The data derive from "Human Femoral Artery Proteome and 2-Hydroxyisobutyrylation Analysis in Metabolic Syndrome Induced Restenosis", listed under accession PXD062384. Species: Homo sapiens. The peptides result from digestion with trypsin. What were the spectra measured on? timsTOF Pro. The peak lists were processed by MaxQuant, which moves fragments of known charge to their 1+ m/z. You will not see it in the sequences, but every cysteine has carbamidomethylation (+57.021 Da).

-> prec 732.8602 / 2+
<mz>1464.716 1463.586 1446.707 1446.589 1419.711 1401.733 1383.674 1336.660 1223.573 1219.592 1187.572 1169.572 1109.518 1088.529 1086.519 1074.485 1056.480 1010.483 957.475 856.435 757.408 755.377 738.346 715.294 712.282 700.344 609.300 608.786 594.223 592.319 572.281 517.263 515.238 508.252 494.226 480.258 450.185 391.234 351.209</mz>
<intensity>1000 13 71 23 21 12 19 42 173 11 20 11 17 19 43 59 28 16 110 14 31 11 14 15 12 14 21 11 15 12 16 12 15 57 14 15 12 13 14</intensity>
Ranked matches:
* AGIHETTYNSIMK [very high]
Chemical formula: C63H101N17O21S
Calculated monoisotopic mass: 1463.7079 Da
Precursor error: -1.4 ppm
Cleavages seen: 10 of 12
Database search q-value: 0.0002
Precursor neutral mass: 1463.706 Da
Specificity: one end was not made by the enzyme
Fragment ions: {"y(3)": 391.234, "y(5)": 592.319, "y(6)": 755.377, "y(7)": 856.435, "y(8)": 957.475, "y(9)": 1086.519, "y(10)": 1223.573, "y(11)": 1336.660, "b(5)": 508.252, "b(6)": 609.300, "b(9)²⁺": 494.226, "b(10)": 1074.485, "b(11)": 1187.572, "y(6)-NH3": 738.346, "b(10)-H2O": 1056.480, "b(11)-H2O": 1169.572, "a(5)": 480.258, "parent": 1464.716}